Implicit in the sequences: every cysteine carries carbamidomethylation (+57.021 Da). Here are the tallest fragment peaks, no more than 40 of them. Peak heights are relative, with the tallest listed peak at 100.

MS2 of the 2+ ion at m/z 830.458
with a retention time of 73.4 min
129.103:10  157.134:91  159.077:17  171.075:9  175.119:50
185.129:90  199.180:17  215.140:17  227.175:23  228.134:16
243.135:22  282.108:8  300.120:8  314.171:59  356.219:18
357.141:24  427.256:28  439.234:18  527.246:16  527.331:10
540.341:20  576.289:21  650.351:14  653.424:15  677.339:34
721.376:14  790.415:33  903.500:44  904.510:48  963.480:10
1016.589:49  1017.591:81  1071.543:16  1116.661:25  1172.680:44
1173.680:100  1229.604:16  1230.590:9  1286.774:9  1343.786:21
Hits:
1. ESTGLGVLLITHYTR (prob. 0.99)
Modified residues: none
Molecular formula: C74H122N20O23
Matched intensity: 34%
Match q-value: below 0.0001
Precursor neutral mass: 1658.901 Da
Order not shown by the fragments: E1-L5, G6-V7, Y13-T14
Fragment assignments:
129.103:10[n/a]  157.134:91[n/a]  159.077:17[n/a]  171.075:9[n/a]  175.119:50[y1]
185.129:90[n/a]  199.180:17[n/a]  215.140:17[n/a]  227.175:23[n/a]  228.134:16[GLG internal]
243.135:22[n/a]  282.108:8[n/a]  300.120:8[b3-H2O]  314.171:59[n/a]  356.219:18[n/a]
357.141:24[b4-H2O]  427.256:28[n/a]  439.234:18[y3]  527.246:16[b6-H2O]  527.331:10[n/a]
540.341:20[n/a]  576.289:21[y4]  650.351:14[n/a]  653.424:15[n/a]  677.339:34[y5]
721.376:14[n/a]  790.415:33[y6]  903.500:44[y7]  904.510:48[y7 iso1]  963.480:10[n/a]
1016.589:49[y8]  1017.591:81[n/a]  1071.543:16[n/a]  1116.661:25[n/a]  1172.680:44[y10]
1173.680:100[n/a]  1229.604:16[n/a]  1230.590:9[n/a]  1286.774:9[n/a]  1343.786:21[n/a]
Further peaks fit a co-eluting peptide: ALELLLILHEDHEQNASTSTVR (3+, m/z 830.43): b2 185.129, b3 314.171, b4 427.256, b5 540.341, y6 650.351, b6 653.424, y9 963.480

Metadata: The sample was prepared from Microbacterium sp. Proteins were subjected to digestion with trypsin. Analysis was carried out on Q Exactive HF.